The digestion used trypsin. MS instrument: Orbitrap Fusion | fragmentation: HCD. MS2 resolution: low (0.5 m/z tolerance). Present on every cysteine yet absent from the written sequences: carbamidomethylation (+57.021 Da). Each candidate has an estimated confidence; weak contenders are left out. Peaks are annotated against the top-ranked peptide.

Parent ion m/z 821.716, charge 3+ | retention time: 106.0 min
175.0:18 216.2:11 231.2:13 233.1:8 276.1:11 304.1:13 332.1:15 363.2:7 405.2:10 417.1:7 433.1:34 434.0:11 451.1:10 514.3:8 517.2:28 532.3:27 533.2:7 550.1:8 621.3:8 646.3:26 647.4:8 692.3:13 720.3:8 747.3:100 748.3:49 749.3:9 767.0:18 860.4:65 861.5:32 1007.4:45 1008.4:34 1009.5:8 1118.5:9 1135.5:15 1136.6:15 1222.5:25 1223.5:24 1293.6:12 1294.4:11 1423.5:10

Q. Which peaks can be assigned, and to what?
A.
| m/z | ion |
|---|---|
| 304.1 | y_2 +ER |
| 517.2 | y_4 +NV |
| 646.3 | y_5 +E |
| 747.3 | y_6 +T |
| 860.4 | y_7 +I |
| 1007.4 | y_8 +F |
| 1135.5 | y_9 +Q |
| 1222.5 | y_10 +S |
| 1293.6 | y_11 +A |
| 451.1 | b_4 |
| 550.1 | b_5 +V |
| 621.3 | b_11 2+ |
| 1118.5 | y_9-NH3 |
| 767.0 | y_13-H2O 2+ |
| 332.1 | b_3-H2O |
| 433.1 | b_4-H2O |
| 532.3 | b_5-H2O |
| 175.0 | y_1 or a_2 |
| 434.0 | b_4-H2O 13C |
| 533.2 | b_5-H2O 13C |
| 748.3 | y_6 13C |
| 861.5 | y_7 13C |
| 1008.4 | y_8 13C |
| 1223.5 | y_10 13C |
| 1294.4 | y_11 13C |

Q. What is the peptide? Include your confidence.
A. DSFTVSEFQEASQFITENVER
Est. probability: 0.99